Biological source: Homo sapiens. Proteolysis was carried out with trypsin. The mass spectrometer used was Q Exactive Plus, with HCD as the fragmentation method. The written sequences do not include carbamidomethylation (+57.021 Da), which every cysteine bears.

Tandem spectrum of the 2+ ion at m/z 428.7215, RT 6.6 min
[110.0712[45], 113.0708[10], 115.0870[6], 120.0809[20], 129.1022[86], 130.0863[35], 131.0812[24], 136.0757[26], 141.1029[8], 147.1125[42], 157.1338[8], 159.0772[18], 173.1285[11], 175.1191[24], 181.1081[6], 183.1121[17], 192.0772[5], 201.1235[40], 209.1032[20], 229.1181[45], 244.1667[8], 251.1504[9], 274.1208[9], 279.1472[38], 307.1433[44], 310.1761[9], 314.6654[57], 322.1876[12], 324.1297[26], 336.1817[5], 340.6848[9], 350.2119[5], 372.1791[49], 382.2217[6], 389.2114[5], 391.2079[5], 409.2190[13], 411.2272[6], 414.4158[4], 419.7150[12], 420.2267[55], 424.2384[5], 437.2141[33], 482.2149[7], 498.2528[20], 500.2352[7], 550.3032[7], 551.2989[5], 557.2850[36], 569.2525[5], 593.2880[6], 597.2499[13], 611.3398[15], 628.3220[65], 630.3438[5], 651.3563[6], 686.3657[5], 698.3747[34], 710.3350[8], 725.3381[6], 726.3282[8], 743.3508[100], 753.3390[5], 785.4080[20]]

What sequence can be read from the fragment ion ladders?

From precursor m/z 428.7215 and charge 2+, the neutral mass comes to 855.428 Da.

y ions, from the C-terminus, starting at water plus a proton (19.018):
y1 147.1125: +128.0947 = K
y2 307.1433: +160.0308 = C(+57.02)
y3 420.2267: +113.0834 = L/I
y4 557.2850: +137.0583 = H
y5 628.3220: +71.0370 = A
y6 743.3508: +115.0288 = D
Intact peptide (MH+) less the final y ion: 113.08 = L/I

The b series is read from the N-terminus and starts from a proton (1.007):
b2 229.1181: +228.1108 = a gap that could be D + L/I, or E + V, or M + P
b4 437.2141: +208.0960 = a gap that could be A + H
b5 550.3032: +113.0891 = L/I
b6 710.3350: +160.0318 = C(+57.02)
From the final b ion to the full peptide (MH+, water subtracted): 128.09 = K

Match: LDAHLCK, calculated mass 855.427 Da. Caveat: nothing in these steps tells L from I.

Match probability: 0.98
Peak annotations: H immonium (110.0712), y1-H2O (129.1022), y1-NH3 (130.0863), y1 (147.1125), int AH-CO (181.1081), a2 (201.1235), int AH (209.1032), b2 (229.1181), int HL (251.1504), int LC (274.1208), y4^2 (279.1472), y2 (307.1433), y5^2 (314.6654), int AHL (322.1876), int DAH (324.1297), y6^2 (372.1791), a4 (409.2190), prec-H2O^2 (419.7150), y3 (420.2267), b4 (437.2141), int AHLC (482.2149), b5 (550.3032), y4 (557.2850), y5 (628.3220), b6 (710.3350), y6-H2O (725.3381), y6-NH3 (726.3282), y6 (743.3508)